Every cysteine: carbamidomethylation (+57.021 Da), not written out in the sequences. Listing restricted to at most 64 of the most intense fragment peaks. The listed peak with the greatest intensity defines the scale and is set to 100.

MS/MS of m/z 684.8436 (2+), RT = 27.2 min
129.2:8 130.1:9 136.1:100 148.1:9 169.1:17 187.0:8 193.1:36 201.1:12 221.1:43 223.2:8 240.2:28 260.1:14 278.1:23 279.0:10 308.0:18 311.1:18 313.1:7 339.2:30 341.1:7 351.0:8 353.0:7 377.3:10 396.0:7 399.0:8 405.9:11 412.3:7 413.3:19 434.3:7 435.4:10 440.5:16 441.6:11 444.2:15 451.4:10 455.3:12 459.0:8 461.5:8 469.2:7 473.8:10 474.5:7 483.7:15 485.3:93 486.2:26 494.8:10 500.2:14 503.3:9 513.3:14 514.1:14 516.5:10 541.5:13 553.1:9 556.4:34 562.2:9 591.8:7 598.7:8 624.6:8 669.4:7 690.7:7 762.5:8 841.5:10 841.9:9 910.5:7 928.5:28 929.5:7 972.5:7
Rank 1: YGGYSGDLAPAAVK
Conf.: 0.99
Modified residues: none | Calculated mass: 1367.6721 Da | Cleavages seen: 7 of 13 | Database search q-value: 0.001 | Taxon: Chlamydomonas reinhardtii | Stretches of unproven order: Y1-G2, G6-D7, P10-K14
Fragment matches:
* 129.2 = y1-18
* 130.1 = y1-17
* 193.1 = a2
* 221.1 = b2
* 260.1 = b3-18
* 278.1 = b3
* 412.3 = y9-18^2+
* 413.3 = a4
* 485.3 = y5
* 486.2 = y5 iso1
* 500.2 = a5
* 556.4 = y6
* 669.4 = y7
* 841.5 = y9
* 910.5 = y10-18
* 928.5 = y10
* 929.5 = y10 iso1

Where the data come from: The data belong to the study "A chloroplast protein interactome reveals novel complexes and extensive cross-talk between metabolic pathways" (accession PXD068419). The sample was obtained from Chlamydomonas reinhardtii. The enzyme used for digestion was trypsin. Data acquired on Orbitrap Fusion Lumos. Fragment masses are of low resolution, good to about 0.5 m/z.